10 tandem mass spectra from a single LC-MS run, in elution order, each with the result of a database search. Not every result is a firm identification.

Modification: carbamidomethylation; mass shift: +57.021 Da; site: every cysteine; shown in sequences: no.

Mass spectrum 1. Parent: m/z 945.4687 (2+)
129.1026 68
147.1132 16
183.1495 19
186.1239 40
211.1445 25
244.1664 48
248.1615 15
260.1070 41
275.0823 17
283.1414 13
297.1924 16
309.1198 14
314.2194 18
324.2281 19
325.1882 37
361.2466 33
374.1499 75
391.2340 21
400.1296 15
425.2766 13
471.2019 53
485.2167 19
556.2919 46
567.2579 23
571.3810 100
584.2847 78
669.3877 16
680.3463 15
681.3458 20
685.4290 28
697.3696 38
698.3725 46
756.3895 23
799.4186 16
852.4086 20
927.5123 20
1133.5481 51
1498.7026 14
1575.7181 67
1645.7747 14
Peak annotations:
mz,ion
147.1132,y1 +K
244.1664,y2 +P
391.2340,y3 +F
1133.5481,y10
1575.7181,y14
852.4086,y15(2+) +K
186.1239,b2 +GK
314.2194,b3 +K
756.3895,b7
1498.7026,b14
1645.7747,b15 +F
129.1026,y1-H2O
297.1924,b3-NH3
Match: GKKPTEDPTNDTVDFPK as its M+1 isotope
ID confidence: 90%
Mods: none | Calculated monoisotopic mass: 1887.9214 Da | Share of listed intensity explained: 33% | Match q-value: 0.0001 | Species: Bos taurus | Stretches of unproven order: G1-K2, P4-D7, P8-D14

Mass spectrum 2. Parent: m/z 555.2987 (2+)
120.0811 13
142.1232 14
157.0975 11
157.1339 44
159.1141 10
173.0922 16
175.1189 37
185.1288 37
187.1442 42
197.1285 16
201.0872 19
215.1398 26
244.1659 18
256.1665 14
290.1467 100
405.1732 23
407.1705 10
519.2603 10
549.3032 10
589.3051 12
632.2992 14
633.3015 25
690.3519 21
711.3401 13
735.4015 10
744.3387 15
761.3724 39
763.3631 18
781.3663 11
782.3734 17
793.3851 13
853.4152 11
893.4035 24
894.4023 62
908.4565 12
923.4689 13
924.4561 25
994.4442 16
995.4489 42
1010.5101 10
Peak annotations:
mz,ion
244.1659,y2 +PK
549.3032,y5 +GTF
735.4015,y7 +SV
923.4689,y9 +TS
1010.5101,y10 +S
159.1141,a2
120.0811,immonium F
Match: VSTSSVGTFPK
ID confidence: 80%

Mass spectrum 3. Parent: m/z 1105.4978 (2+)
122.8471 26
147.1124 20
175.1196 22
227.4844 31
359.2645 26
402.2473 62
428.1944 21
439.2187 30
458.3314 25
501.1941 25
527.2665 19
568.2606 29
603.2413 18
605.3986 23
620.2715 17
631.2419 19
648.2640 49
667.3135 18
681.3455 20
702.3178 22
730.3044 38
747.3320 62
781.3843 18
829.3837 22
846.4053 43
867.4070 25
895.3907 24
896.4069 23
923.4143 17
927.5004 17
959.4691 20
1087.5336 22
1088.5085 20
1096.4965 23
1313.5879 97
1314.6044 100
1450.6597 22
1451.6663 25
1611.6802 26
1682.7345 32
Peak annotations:
mz,ion
175.1196,y1 +R
402.2473,y4 +GGL
781.3843,y7 +TYD
1313.5879,y11
1450.6597,y12 +H
428.1944,b4
527.2665,b5 +V
895.3907,b8 +ACH
1451.6663,y12 iso1
Match: APVCVACHPCFQTYDGGLR as its M+2 isotope
ID confidence: 90%
Mods: only the fixed ones | Calculated monoisotopic mass: 2206.9710 Da | Share of listed intensity explained: 26% | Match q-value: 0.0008 | Species: Bos taurus | Stretches of unproven order: A1-C4, A6-C7, P9-Q12, T13-D15, G16-L18

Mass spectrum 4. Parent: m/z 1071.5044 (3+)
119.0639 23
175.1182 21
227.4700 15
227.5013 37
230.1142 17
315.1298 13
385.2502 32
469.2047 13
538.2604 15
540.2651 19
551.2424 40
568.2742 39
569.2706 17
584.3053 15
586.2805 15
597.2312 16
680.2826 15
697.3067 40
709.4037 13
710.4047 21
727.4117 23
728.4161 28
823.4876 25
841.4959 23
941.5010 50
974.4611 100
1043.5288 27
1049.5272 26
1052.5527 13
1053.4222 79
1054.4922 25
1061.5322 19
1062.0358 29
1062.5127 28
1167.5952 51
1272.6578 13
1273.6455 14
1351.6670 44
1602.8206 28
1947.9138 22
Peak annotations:
mz,ion
175.1182,y1 +R
385.2502,y3 +PL
941.5010,y9
1167.5952,y11 +PE
584.3053,y11(2+)
1351.6670,y13 +PS
1947.9138,y19
974.4611,y19(2+)
315.1298,b3 +EAN
469.2047,b5 +PG
568.2742,b6 +V
1052.5527,y10-H2O
551.2424,b6-NH3
Match: EANPGVPEVENQPPAGCNPSPEPEGSSVPLR as its M+1 isotope
ID confidence: 75%
Close rivals: EANPGVPEVEN[Deamidated]QPPAGCNPSPEPEGSSVPLR (confidence 10%)
A deamidated peptide is hard to tell from a heavier isotope of the unmodified one.
Species: Bos taurus

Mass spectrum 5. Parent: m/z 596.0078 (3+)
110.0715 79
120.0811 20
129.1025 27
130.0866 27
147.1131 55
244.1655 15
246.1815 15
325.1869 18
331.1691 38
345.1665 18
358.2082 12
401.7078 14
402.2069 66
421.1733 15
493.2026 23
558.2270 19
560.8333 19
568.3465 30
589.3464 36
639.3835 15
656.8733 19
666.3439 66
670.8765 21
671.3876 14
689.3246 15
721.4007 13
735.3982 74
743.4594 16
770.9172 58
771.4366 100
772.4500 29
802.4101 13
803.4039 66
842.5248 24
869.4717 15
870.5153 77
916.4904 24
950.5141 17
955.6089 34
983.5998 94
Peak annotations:
mz,ion
147.1131,y1 +K
246.1815,y2 +V
666.3439,y6
803.4039,y7 +H
402.2069,y7(2+)
916.4904,y8 +L
656.8733,y12(2+)
870.5153,b8
983.5998,b9 +L
560.8333,b10(2+) +H
589.3464,b11(2+) +G
670.8765,b12(2+) +Y
735.3982,b13(2+) +E
770.9172,b14(2+) +A
129.1025,y1-H2O
130.0866,y1-NH3
842.5248,a8
955.6089,a9
421.1733,int GYEA
110.0715,immonium H
120.0811,immonium F
Match: FGLRPTVVLHGYEAVK
ID confidence: 99%
Mods: none | Calculated monoisotopic mass: 1784.9937 Da | Share of listed intensity explained: 68% | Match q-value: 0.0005 | Cleavage: one end was not made by the enzyme | Stretches of unproven order: F1-R4, P5-V8

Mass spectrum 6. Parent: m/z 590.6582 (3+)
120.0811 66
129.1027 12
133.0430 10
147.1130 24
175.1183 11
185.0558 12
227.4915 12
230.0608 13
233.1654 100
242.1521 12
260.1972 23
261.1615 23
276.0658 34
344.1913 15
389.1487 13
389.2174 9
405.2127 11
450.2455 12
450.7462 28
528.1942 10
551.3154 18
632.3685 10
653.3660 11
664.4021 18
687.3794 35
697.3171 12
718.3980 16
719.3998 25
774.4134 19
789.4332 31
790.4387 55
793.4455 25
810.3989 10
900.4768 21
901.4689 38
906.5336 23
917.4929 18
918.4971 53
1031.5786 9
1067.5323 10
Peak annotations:
mz,ion
175.1183,y1 +R
687.3794,y7
344.1913,y7(2+)
774.4134,y8 +S
653.3660,b7
Match: TPQLAAAVSGVSPGASSLR as its M+1 isotope
ID confidence: 60%

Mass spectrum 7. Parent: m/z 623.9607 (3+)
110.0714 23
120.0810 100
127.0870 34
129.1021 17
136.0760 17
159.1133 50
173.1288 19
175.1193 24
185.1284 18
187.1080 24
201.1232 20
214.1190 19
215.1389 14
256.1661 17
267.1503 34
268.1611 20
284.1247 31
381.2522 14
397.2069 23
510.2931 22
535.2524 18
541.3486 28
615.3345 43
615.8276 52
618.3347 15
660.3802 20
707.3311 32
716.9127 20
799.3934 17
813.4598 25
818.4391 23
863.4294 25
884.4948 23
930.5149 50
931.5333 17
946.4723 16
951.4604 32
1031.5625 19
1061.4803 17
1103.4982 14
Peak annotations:
mz,ion
799.3934,y7
946.4723,y8 +F
535.2524,b5
201.1232,y2-H2O
110.0714,immonium H
120.0810,immonium F
136.0760,immonium Y
Match: DKYAGPYEFSVEHQSL
ID confidence: 60%

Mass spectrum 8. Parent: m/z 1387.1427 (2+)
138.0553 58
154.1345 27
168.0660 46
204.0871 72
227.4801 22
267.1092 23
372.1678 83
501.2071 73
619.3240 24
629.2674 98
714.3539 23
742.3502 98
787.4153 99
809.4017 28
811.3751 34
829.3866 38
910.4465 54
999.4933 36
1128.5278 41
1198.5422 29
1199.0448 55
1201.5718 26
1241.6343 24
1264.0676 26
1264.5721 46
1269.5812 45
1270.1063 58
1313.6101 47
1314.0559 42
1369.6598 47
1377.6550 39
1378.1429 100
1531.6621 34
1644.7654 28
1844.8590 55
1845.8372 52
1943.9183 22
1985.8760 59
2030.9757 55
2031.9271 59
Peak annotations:
mz,ion
372.1678,b3 +AYH
501.2071,b4 +E
629.2674,b5 +Q
742.3502,b6 +L
829.3866,b7 +S
999.4933,b9 +VA
1128.5278,b10 +E
1241.6343,b11 +I
811.3751,b7-H2O
910.4465,b8-H2O
2031.9271,b18-H2O
714.3539,a6
Match: AYHEQLSVAEITSSCFEPNSQM[Oxidation]VK as its M+2 isotope
ID confidence: 45%
Close rivals: AYHEQLSVAEITSSCFEPN[Deamidated]SQM[Oxidation]VK as its M+1 isotope (confidence 15%); AYHEQLSVAEITSSCFEPNSQ[Deamidated]M[Oxidation]VK as its M+1 isotope (confidence 15%); AYHEQLSVAEITSSCFEP[Oxidation]NSQMVK as its M+2 isotope (confidence 10%)
Species: Bos taurus

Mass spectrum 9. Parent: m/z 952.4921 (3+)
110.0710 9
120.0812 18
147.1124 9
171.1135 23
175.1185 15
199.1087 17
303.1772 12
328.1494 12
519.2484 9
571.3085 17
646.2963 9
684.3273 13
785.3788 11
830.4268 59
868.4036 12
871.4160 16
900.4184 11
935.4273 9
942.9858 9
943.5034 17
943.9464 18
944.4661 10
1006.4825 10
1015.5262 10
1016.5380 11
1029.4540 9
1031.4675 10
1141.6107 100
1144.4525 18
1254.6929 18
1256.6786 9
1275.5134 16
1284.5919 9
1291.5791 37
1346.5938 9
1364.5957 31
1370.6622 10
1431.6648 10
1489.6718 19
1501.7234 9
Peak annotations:
mz,ion
147.1124,y1 +K
830.4268,y7
943.5034,y8 +I
1141.6107,y10 +PT
571.3085,y10(2+)
1254.6929,y11 +L
171.1135,b2 +VA
1370.6622,b13
Match: VATPVDWKN[Deamidated]GDSVMVLPTIPEEEAKK as its M+1 isotope
ID confidence: 90%
Mods: deamidation on N9 | Calculated monoisotopic mass: 2853.4470 Da | Share of listed intensity explained: 37% | Species: Bos taurus | Stretches of unproven order: V1-A2, T3-V13, M14-V15, P17-T18, P20-K25

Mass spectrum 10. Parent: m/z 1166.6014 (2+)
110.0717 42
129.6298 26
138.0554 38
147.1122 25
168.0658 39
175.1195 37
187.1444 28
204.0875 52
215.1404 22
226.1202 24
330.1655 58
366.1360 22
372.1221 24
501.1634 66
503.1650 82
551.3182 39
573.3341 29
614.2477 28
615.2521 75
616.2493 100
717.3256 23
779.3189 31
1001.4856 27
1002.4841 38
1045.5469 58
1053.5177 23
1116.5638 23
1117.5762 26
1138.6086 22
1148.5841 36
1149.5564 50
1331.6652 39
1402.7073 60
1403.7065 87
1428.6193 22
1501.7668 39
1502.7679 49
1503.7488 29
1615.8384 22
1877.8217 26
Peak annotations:
mz,ion
147.1122,y1 +K
1045.5469,y8
1116.5638,y9 +A
1331.6652,y11 +SQ
1402.7073,y12 +A
1501.7668,y13 +V
215.1404,b2 +TL
330.1655,b3 +D
717.3256,b6 +LNC
1502.7679,b14-H2O
1503.7488,b14-NH3
1002.4841,b18-H2O(2+)
187.1444,a2
110.0717,immonium H
1117.5762,y9 iso1
1403.7065,y12 iso1
Match: TLDLNCLVASQAPHTITWYK as its M+1 isotope
ID confidence: 90%
Mods: only the fixed ones | Calculated monoisotopic mass: 2330.1729 Da | Share of listed intensity explained: 41% | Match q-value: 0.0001 | Species: Bos taurus | Stretches of unproven order: T1-L2, L4-C6, S10-Q11, P13-Y19

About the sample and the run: Sampled organism(s): Bos taurus. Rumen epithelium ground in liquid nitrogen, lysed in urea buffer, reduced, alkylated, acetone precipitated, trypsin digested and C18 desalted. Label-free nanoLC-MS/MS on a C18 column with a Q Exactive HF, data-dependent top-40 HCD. Sample conditions: strain: Holstein; material: rumen epithelium. Proteolytic enzyme: trypsin. Which instrument and fragmentation? Q Exactive HF and HCD.